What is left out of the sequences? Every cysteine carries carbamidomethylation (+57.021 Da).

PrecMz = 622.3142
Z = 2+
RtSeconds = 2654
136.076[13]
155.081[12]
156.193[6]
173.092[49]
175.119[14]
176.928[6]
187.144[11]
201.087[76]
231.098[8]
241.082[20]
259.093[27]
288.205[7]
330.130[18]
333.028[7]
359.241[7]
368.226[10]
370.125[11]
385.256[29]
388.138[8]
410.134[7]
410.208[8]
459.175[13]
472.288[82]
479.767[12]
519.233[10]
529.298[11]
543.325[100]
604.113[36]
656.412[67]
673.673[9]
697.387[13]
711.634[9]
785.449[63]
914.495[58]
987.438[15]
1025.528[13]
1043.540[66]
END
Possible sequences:
- AEEEELASPLR - 0.99
PTMs: none
Monoisotopic mass: 1242.6092 Da
Error: +3.7 ppm
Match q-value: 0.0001
From protein: Latent-transforming growth factor beta-binding protein 2 (Ltbp2, O08999)
Residues: 731-741
Measured neutral mass: 1242.614 Da
Order not shown by the fragments: A1-E2
What each peak is: y1 = 175.119; y2 = 288.205; y3 = 385.256; y4 = 472.288; y5 = 543.325; y6 = 656.412; y7 = 785.449; y8 = 914.495; y9 = 1043.540; b2 = 201.087; b3 = 330.130; b4 = 459.175; y3-NH3 = 368.226; y9-H2O = 1025.528; a2 = 173.092; internal EE-CO = 231.098; internal EE-H2O = 241.082; internal EE = 259.093; internal EEE-H2O = 370.125; internal EEE = 388.138

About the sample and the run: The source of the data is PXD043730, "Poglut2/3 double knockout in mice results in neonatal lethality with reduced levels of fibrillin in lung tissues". This sample is of Mus musculus origin. The sample was digested using trypsin. The fragmentation method was HCD, and the measurements were made on Q Exactive.